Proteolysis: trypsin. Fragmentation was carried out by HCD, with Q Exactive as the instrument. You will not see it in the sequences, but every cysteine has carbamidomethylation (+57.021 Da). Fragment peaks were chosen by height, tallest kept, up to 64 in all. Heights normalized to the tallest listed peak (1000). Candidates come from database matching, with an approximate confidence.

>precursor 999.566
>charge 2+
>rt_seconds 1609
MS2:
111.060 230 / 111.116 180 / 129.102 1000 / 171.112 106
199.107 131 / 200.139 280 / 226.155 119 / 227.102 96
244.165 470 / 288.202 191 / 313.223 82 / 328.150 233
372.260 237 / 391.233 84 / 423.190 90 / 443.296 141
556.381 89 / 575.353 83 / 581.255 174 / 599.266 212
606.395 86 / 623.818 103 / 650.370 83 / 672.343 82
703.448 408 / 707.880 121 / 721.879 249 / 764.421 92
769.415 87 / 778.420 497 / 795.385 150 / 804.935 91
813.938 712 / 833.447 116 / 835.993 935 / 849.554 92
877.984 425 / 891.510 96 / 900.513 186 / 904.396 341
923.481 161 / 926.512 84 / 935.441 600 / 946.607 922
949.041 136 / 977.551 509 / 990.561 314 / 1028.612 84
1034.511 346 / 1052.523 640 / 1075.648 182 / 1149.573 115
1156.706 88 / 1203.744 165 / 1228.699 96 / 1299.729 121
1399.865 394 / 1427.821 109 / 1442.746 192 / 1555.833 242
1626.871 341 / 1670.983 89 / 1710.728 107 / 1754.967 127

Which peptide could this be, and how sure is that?
TPEPSSPVKEPPPVLAKPK, 0.99

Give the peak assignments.
m/z 129.10: y1-18
m/z 835.99: y16^2+
m/z 946.61: y9
m/z 813.94: b16^2+
m/z 1052.52: b10
m/z 778.42: b15^2+
m/z 244.17: y2
m/z 877.98: b17^2+
m/z 1399.87: y13
m/z 1034.51: b10-18
m/z 1626.87: b16
m/z 990.56: prec-18^2+
m/z 200.14: int(AK)
m/z 721.88: b14^2+
m/z 1555.83: b15
m/z 372.26: y3
m/z 328.15: b3
m/z 599.27: b6
m/z 1442.75: b14
m/z 900.51: y17^2+
m/z 1075.65: y10
m/z 581.26: b6-18
m/z 1203.74: y11
m/z 923.48: b9
m/z 795.39: b8
m/z 443.30: y4
m/z 949.04: y18^2+
m/z 199.11: b2
m/z 1754.97: b17
m/z 226.16: y2-18
m/z 1149.57: b11
m/z 171.11: a2
m/z 623.82: b12^2+
m/z 227.10: int(PE)
m/z 891.51: y17-18^2+
m/z 849.55: y8
m/z 804.94: b16-18^2+
m/z 1670.98: y16
m/z 556.38: y5
m/z 769.42: b15-18^2+
m/z 606.40: int(PPVLAK)
m/z 926.51: b18^2+
m/z 391.23: int(PPPV)
m/z 575.35: int(PPPVLA)
m/z 672.34: b13^2+
m/z 313.22: int(LAK)